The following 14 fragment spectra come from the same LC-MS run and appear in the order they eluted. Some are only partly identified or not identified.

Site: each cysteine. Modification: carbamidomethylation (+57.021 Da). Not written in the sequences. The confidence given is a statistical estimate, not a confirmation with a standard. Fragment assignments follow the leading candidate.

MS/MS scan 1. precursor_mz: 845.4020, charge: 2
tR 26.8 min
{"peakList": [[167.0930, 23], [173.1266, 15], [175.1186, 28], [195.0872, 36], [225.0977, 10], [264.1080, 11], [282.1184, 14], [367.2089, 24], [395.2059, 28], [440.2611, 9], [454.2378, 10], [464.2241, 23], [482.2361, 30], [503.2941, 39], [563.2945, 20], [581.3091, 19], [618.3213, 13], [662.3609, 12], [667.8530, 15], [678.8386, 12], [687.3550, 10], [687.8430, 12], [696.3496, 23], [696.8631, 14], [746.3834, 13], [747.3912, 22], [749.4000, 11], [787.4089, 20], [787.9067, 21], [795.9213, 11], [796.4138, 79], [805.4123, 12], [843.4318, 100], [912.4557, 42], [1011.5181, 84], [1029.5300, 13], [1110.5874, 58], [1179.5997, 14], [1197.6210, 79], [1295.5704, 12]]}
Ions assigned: {"167.0930": "internal GH-CO", "173.1266": "a2", "175.1186": "y1", "195.0872": "internal GH", "225.0977": "internal HS", "264.1080": "internal GHS-H2O", "282.1184": "internal GHS", "367.2089": "a4", "395.2059": "b4", "454.2378": "a5", "464.2241": "b5-H2O", "482.2361": "b5", "503.2941": "y4", "563.2945": "b6-H2O", "581.3091": "b6", "618.3213": "y5", "662.3609": "b7-H2O", "667.8530": "y12-H3PO4++", "696.3496": "y13-H3PO4++", "746.3834": "y6", "749.4000": "b8-H3PO4", "796.4138": "prec-H3PO4++", "843.4318": "y7", "912.4557": "y8-H3PO4", "1011.5181": "y9-H3PO4", "1110.5874": "y10-H3PO4", "1197.6210": "y11-H3PO4"}
Top candidate: TVGHSVVS(ph)PQDTVQR - 99%

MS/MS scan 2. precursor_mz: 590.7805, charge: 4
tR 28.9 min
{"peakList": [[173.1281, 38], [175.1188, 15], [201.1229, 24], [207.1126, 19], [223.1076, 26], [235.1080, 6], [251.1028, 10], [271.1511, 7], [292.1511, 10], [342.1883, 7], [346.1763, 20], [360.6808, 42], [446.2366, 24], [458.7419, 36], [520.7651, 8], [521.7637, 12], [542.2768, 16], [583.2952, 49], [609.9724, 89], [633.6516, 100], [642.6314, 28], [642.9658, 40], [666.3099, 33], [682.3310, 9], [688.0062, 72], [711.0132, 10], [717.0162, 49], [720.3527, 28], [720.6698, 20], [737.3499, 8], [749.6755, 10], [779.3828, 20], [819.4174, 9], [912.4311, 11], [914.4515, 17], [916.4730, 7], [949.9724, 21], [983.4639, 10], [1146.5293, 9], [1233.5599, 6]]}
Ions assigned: {"173.1281": "a2", "175.1188": "y1", "201.1229": "b2", "207.1126": "internal YA-CO", "223.1076": "internal SY-CO", "235.1080": "internal YA", "251.1028": "internal SY", "271.1511": "internal GGR", "292.1511": "y5++", "342.1883": "internal AGGR", "346.1763": "b3-H2O", "360.6808": "y6++", "446.2366": "y4", "458.7419": "y8++", "521.7637": "y10-H3PO4++", "583.2952": "y5", "642.6314": "y18+++", "642.9658": "y18+++ 13C", "666.3099": "y19+++", "682.3310": "y13-H3PO4++", "720.3527": "y6", "720.6698": "y20+++", "749.6755": "y21+++", "779.3828": "y15-H3PO4++", "819.4174": "y7", "914.4515": "y18-H3PO4++", "916.4730": "y8", "949.9724": "y19-H3PO4++"}
Top candidate: LSYAGGRPPSYAGS(ph)PVHHAAER - 95%

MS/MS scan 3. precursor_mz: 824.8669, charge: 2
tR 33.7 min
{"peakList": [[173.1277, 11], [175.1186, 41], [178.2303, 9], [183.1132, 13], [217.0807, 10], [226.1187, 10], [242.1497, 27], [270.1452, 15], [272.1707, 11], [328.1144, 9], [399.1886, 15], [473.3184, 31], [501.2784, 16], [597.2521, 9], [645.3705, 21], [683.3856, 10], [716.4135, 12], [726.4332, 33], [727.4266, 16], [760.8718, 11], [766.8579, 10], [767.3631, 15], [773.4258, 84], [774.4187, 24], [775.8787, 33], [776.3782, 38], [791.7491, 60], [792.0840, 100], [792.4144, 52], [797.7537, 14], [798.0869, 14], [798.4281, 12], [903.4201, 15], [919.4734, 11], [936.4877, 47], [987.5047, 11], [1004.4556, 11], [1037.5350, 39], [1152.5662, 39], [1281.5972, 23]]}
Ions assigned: {"175.1186": "y1", "217.0807": "internal DT", "270.1452": "b3-H3PO4", "399.1886": "b4-H3PO4", "473.3184": "y4", "645.3705": "y6", "773.4258": "y8", "775.8787": "prec-H3PO4++", "776.3782": "prec-H3PO4++ 13C", "936.4877": "y9", "1037.5350": "y10", "1152.5662": "y11", "1281.5972": "y12"}
Top candidate: S(ph)SLEDTYGAGDGLKR - 60%; else SS(ph)LEDTYGAGDGLKR - 40%
These differ only in where the modification sits.

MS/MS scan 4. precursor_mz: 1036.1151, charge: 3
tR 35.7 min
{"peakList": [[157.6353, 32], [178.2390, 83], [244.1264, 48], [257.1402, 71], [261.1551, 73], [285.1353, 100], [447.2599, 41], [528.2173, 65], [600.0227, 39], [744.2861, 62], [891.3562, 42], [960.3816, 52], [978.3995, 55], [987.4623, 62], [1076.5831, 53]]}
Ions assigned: {"244.1264": "y2-NH3", "257.1402": "a2", "261.1551": "y2", "285.1353": "b2", "447.2599": "y4", "528.2173": "b4", "744.2861": "b6", "891.3562": "b7", "960.3816": "b8-H2O", "978.3995": "b8"}
Top candidate: HFQDSEFSSSQGEDENVAKTS(ph)PTASVNK - 35%; else HFQDSEFSSS(ph)QGEDENVAKTSPTASVNK - 15%; else HFQDSEFSS(ph)SQGEDENVAKTSPTASVNK - 15%; else HFQDSEFSSSQGEDENVAKT(ph)SPTASVNK - 10%
These differ only in where the modification sits.

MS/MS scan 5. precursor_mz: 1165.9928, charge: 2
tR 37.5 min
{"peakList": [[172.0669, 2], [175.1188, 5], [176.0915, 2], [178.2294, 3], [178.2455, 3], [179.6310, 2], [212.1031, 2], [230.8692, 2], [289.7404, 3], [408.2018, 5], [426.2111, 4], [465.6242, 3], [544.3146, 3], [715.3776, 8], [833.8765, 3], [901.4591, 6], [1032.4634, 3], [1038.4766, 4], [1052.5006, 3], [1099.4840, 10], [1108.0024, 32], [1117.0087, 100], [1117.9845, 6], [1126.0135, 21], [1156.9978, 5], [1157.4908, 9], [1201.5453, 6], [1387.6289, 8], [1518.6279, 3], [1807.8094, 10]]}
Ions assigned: {"175.1188": "y1", "426.2111": "b4-H3PO4", "715.3776": "y7", "901.4591": "y8", "1032.4634": "b10-H3PO4", "1052.5006": "y21-H3PO4++", "1117.0087": "prec-H3PO4++", "1156.9978": "prec-H2O++", "1157.4908": "prec-NH3++", "1387.6289": "y14", "1518.6279": "b15-H3PO4", "1807.8094": "y18"}
Top candidate: EARS(ph)PGHEGEGGGEWPGISGER - 90%

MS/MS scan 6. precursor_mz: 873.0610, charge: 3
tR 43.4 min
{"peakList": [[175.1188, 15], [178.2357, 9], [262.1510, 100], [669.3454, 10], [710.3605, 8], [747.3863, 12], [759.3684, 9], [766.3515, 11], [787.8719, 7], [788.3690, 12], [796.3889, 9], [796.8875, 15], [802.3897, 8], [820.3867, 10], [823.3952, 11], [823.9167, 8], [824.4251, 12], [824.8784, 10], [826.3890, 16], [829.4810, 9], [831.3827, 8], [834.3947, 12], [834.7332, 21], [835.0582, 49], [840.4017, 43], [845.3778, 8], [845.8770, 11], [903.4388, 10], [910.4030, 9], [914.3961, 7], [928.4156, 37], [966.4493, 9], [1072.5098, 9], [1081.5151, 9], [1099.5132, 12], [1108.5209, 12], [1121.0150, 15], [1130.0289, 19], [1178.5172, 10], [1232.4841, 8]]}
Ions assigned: {"175.1188": "y1", "262.1510": "y2", "787.8719": "b13++", "788.3690": "b13++ 13C", "796.3889": "b14-H3PO4++", "796.8875": "b14-H3PO4++ 13C", "840.4017": "prec-H3PO4+++", "845.3778": "b14++", "845.8770": "b14++ 13C", "910.4030": "y8-H2O", "928.4156": "y8", "966.4493": "b9-H3PO4", "1121.0150": "b19++", "1178.5172": "b20++"}
Top candidate: (ac)-MNTAPSRPS(ph)PTRRDPYSFGDSR - 60%; else (ac)-MNTAPS(ph)RPSPTRRDPYSFGDSR - 15%; else (ac)-MNTAPSRPSPT(ph)RRDPYSFGDSR - 10%; else (ac)-MNT(ph)APSRPSPTRRDPYSFGDSR - 5%
These differ only in where the modification sits.

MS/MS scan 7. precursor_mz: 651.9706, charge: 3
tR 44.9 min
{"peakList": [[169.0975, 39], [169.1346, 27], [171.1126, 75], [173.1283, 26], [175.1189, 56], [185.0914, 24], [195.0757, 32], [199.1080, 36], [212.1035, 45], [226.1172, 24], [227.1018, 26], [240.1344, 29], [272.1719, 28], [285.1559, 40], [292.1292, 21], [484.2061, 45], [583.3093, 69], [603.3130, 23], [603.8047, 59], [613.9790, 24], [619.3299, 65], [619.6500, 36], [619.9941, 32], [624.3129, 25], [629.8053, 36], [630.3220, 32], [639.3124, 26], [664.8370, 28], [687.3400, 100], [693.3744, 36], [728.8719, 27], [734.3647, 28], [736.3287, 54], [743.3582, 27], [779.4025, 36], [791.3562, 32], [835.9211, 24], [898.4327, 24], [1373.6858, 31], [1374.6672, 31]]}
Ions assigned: {"171.1126": "b2", "285.1559": "b3", "619.3299": "y6", "687.3400": "y13-H3PO4++", "734.3647": "y7", "736.3287": "y13++", "1373.6858": "y13-H3PO4"}
Top candidate: AVNPTPSSWS(ph)LDSGKEAK - 35%; else AVNPTPSS(ph)WSLDSGKEAK - 35%; else AVNPTPS(ph)SWSLDSGKEAK - 20%
These differ only in where the modification sits.

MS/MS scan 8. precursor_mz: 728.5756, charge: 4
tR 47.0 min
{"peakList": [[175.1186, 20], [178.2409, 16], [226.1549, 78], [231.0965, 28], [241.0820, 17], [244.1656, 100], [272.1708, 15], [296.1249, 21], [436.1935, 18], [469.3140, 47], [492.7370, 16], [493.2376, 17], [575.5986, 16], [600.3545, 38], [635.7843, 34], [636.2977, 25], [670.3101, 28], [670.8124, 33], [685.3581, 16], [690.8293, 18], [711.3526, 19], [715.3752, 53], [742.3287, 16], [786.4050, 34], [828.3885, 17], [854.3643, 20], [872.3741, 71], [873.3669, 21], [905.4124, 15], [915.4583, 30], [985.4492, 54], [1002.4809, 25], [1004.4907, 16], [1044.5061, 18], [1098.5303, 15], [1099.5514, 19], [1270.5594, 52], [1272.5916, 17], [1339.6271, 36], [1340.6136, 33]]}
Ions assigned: {"226.1549": "y2-H2O", "231.0965": "internal ET", "244.1656": "y2", "436.1935": "b8-H2O++", "469.3140": "y4", "492.7370": "b9-H2O++", "493.2376": "b9-H2O++ 13C", "600.3545": "y5", "670.3101": "y12-H3PO4++", "670.8124": "y12-H3PO4++ 13C", "715.3752": "y6", "742.3287": "b7-H2O", "786.4050": "y7", "872.3741": "b8-NH3", "915.4583": "y8", "985.4492": "b9-NH3", "1002.4809": "b9", "1044.5061": "y9", "1098.5303": "b10-NH3", "1339.6271": "y12-H3PO4"}
Top candidate: QADSETKEIITEEPS(ph)EEEADMPKPK - 90%

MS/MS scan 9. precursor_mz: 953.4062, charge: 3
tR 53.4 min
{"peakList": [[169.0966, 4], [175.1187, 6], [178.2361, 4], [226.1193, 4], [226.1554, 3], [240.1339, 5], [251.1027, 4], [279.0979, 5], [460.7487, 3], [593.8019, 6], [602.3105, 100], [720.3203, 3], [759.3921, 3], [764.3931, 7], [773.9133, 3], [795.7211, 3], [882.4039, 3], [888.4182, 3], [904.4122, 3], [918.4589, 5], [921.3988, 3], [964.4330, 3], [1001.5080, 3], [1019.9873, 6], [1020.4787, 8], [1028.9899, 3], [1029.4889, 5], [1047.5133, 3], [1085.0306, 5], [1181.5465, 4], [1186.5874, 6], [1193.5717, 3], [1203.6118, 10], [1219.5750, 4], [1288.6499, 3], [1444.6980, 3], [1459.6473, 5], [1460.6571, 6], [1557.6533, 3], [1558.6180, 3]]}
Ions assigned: {"175.1187": "y1", "251.1027": "a2", "279.0979": "b2", "460.7487": "y7++", "593.8019": "y10-NH3++", "602.3105": "y10++", "764.3931": "y6", "1186.5874": "y10-NH3", "1203.6118": "y10"}
Top candidate: YDS(ph)QLS(ph)SNEEKVDPGERPESYLR - 20%; else YDS(ph)QLSS(ph)NEEKVDPGERPESYLR - 20%; else YDSQLS(ph)S(ph)NEEKVDPGERPESYLR - 15%
These differ only in where the modification sits.

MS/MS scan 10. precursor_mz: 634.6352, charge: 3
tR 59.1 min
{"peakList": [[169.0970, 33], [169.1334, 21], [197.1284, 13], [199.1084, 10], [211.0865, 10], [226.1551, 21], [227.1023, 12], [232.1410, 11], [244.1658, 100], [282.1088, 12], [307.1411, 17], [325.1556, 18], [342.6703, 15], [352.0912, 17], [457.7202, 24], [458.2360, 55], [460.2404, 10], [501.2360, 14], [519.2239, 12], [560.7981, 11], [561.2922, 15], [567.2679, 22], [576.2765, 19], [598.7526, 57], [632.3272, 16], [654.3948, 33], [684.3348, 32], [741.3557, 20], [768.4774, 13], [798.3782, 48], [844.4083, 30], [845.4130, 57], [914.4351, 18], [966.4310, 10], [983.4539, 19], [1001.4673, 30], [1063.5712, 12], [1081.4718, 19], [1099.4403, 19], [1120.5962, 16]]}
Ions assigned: {"232.1410": "y2", "342.6703": "y6++", "352.0912": "internal SPS(ph)", "458.2360": "y4", "560.7981": "b11-H3PO4++", "654.3948": "b6", "684.3348": "y6", "741.3557": "y7", "798.3782": "y8", "1063.5712": "b10-H3PO4", "1120.5962": "b11-H3PO4"}
Top candidate: RPLLSSPS(ph)WGGPEPEGR - 75%; else RPLLSS(ph)PSWGGPEPEGR - 10%
These differ only in where the modification sits.

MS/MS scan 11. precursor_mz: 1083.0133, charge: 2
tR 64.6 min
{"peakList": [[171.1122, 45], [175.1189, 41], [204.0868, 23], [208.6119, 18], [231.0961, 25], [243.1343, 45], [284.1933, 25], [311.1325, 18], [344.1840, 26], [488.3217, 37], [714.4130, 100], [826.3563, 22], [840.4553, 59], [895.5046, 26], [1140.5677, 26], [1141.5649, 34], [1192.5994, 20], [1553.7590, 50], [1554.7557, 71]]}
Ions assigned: {"171.1122": "b2", "175.1189": "y1", "231.0961": "internal ET", "243.1343": "internal LE", "284.1933": "b3", "488.3217": "y4", "714.4130": "y6", "826.3563": "y15++", "840.4553": "y8-H3PO4", "1140.5677": "y11-H3PO4", "1141.5649": "y11-H3PO4 13C", "1553.7590": "y15-H3PO4", "1554.7557": "y15-H3PO4 13C"}
Top candidate: AVLETPSTQGQDGS(ph)PESLIR - 90%

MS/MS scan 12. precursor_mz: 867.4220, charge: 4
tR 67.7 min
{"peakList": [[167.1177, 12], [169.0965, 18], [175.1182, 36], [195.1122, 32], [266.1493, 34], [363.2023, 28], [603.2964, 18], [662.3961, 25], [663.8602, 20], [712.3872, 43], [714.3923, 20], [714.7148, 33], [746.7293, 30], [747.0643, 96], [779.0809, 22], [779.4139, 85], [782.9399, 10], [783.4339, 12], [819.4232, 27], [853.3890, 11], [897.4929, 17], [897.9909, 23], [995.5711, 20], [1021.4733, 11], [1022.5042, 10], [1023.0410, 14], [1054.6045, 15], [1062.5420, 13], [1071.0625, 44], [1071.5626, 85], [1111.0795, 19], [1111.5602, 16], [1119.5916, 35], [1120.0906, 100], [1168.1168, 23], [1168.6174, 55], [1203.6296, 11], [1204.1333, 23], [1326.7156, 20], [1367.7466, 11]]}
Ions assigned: {"603.2964": "y5", "853.3890": "b9", "1021.4733": "b11", "1054.6045": "y9", "1062.5420": "y30+++", "1367.7466": "y12"}
Top candidate: HSGTSPQASPALLTEEGS(ph)PTAPTDPILKPEETK - 25%; else HSGTS(ph)PQASPALLTEEGSPTAPTDPILKPEETK - 10%; else HSGTSPQASPALLTEEGSPT(ph)APTDPILKPEETK - 5%; else HSGTSPQAS(ph)PALLTEEGSPTAPTDPILKPEETK - 5%
These differ only in where the modification sits.

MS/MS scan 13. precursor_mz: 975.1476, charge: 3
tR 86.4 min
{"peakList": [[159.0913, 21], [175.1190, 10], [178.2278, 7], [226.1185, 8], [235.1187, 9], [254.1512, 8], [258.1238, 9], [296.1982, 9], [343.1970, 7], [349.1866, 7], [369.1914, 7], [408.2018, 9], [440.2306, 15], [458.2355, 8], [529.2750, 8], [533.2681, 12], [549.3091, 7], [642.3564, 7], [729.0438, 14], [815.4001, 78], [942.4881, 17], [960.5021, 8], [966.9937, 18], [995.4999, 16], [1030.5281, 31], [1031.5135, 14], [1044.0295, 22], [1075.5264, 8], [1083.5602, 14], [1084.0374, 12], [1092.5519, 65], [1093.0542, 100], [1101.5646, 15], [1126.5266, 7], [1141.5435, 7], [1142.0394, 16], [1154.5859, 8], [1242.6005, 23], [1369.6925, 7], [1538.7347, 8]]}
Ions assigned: {"159.0913": "Imm-W", "175.1190": "y1", "226.1185": "internal GAP", "258.1238": "internal WA", "296.1982": "b3-H2O", "349.1866": "y3", "408.2018": "y9++", "533.2681": "y5", "642.3564": "b6", "815.4001": "y9", "942.4881": "prec-H3PO4+++", "966.9937": "y21-H3PO4++", "995.4999": "y22-H3PO4++", "1030.5281": "y11", "1044.0295": "y23-H3PO4++", "1092.5519": "y24-H3PO4++", "1093.0542": "y24-H3PO4++ 13C", "1141.5435": "y24++", "1142.0394": "y24++ 13C", "1242.6005": "y13"}
Top candidate: LSLWAAPPGPPLSGGLS(ph)PDSKPGGAPSSSR - 85%; else LSLWAAPPGPPLS(ph)GGLSPDSKPGGAPSSSR - 5%
These differ only in where the modification sits.

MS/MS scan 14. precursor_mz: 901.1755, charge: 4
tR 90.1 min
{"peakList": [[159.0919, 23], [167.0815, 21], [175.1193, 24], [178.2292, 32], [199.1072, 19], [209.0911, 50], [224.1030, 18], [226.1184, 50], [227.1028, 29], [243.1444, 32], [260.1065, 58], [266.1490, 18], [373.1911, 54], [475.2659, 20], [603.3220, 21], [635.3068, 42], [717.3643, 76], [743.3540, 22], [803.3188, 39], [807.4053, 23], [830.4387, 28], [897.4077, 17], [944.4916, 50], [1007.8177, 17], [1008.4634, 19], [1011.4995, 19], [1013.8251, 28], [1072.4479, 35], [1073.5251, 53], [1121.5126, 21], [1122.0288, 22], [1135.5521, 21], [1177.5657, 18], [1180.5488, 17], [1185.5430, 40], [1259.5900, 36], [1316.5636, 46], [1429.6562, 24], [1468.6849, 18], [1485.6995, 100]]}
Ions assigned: {"159.0919": "Imm-W", "175.1193": "y1", "199.1072": "internal PE-CO", "209.0911": "internal PE-H2O", "226.1184": "b2-NH3", "227.1028": "internal PE", "243.1444": "b2", "475.2659": "y4", "603.3220": "y5", "717.3643": "y6", "743.3540": "y12++", "807.4053": "y13++", "830.4387": "y7", "944.4916": "y8", "1073.5251": "y9", "1135.5521": "b12-H3PO4", "1259.5900": "y10", "1468.6849": "y12-NH3", "1485.6995": "y12"}
Top candidate: NKGPS(ph)PVSSEGIKDFFSMKPEWENLNQSNVR - 65%; else NKGPSPVS(ph)SEGIKDFFSMKPEWENLNQSNVR - 10%; else NKGPSPVSS(ph)EGIKDFFSMKPEWENLNQSNVR - 5%; else NKGPSPVSSEGIKDFFS(ph)MKPEWENLNQSNVR - 5%
These differ only in where the modification sits.

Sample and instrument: This one is from Mus musculus. Recorded for this sample: strain: C57; material: sensorimotor cortex homogenate; treatment: alpha-synuclein preformed fibrils; time: 3 months post-injection; extract: phosphopeptide enrichment (PolyMAC). Digestion: trypsin. How were the spectra acquired? On Orbitrap Fusion Lumos, using HCD.